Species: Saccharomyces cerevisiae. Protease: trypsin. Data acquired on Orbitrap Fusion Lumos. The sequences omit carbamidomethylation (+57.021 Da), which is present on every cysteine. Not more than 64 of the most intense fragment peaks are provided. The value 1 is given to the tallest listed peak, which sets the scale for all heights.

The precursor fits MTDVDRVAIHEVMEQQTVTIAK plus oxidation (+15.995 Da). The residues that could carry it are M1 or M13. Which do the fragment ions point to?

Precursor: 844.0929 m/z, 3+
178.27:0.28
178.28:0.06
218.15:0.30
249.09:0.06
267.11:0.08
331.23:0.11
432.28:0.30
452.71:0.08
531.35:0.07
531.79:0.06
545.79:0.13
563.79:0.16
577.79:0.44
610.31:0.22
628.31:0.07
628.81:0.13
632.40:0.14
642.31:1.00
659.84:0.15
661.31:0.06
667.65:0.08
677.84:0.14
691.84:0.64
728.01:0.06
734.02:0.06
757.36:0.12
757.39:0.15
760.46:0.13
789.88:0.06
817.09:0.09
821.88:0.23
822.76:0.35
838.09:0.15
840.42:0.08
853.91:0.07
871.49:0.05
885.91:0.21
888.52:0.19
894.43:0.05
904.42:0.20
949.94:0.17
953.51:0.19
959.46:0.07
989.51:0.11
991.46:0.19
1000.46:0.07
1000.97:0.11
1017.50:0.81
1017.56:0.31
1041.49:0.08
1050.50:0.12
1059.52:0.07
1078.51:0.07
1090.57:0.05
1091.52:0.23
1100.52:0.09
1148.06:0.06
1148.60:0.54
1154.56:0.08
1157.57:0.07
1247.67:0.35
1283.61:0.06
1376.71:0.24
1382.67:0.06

The modification must be on M1, not on M13, to fit b11²⁺ at 642.31, b12²⁺ at 691.84 and b9 at 1017.50. It sits on M1: M[Oxidation]TDVDRVAIHEVMEQQTVTIAK.

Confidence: 99%
Peak labels: 218.15: y2 +AK; 331.23: y3 +I; 432.28: y4 +T; 531.35: y5 +V; 632.40: y6 +T; 760.46: y7 +Q; 888.52: y8 +Q; 1017.56: y9 +E; 1148.60: y10 +M; 1247.67: y11 +V; 1376.71: y12 +E; 757.39: y13²⁺ +H; 249.09: b2 +M[Oxidation]T; 904.42: b8; 452.71: b8²⁺; 1017.50: b9 +I; 1154.56: b10 +H; 577.79: b10²⁺; 1283.61: b11 +E; 642.31: b11²⁺; 1382.67: b12 +V; 691.84: b12²⁺; 757.36: b13²⁺ +M; 821.88: b14²⁺ +E; 885.91: b15²⁺ +Q; 949.94: b16²⁺ +Q; 1000.46: b17²⁺ +T; 1100.52: b19²⁺ +VT; 871.49: y8-NH3; 840.42: b8-CH4SO; 953.51: b9-CH4SO; 1090.57: b10-CH4SO; 991.46: b17-H2O²⁺; 1041.49: b18-NH3²⁺; 1091.52: b19-H2O²⁺; 1148.06: b20-H2O²⁺; 989.51: a9; 822.76: precursor-CH4SO³⁺; 838.09: precursor-H2O³⁺; 267.11: int HE; 1000.97: b17²⁺+i